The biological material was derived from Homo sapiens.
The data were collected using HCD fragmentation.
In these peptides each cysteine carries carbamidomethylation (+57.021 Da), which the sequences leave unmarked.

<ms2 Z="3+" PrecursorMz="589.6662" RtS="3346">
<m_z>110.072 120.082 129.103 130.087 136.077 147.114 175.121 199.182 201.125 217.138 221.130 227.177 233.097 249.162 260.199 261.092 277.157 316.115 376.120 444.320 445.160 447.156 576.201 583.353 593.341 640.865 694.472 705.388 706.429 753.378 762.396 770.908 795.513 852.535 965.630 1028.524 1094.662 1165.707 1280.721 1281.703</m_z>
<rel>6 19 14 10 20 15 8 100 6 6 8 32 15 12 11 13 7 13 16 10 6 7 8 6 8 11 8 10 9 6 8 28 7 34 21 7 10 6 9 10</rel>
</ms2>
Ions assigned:
* 147.114 = y1 +K
* 260.199 = y2 +L
* 444.320 = y4 +AL
* 694.472 = y6 +HI
* 795.513 = y7 +T
* 852.535 = y8 +G
* 965.630 = y9 +L
* 1094.662 = y10 +E
* 1165.707 = y11 +A
* 583.353 = y11²⁺
* 1280.721 = y12 +D
* 640.865 = y12²⁺
* 705.388 = y13²⁺ +E
* 770.908 = y14²⁺ +M
* 227.177 = b2 +LI
* 129.103 = y1-H2O
* 130.087 = y1-NH3
* 762.396 = y14-NH3²⁺
* 199.182 = a2
* 233.097 = internal ME-CO
* 261.092 = internal ME
* 316.115 = internal EDA
* 376.120 = internal MED
* 445.160 = internal EDAE
* 447.156 = internal MEDA
* 110.072 = immonium H
Assignment: LIMEDAELGTHIALLK
Confidence: near certain
Modifications: none
Molecular formula: C79H135N19O24S
Monoisotopic mass: 1765.9648 Da
Precursor error: +6.8 ppm
Backbone bonds with an ion: 12 of 15
Taxon: Homo sapiens
Residues the ladder does not order: H11-I12, A13-L14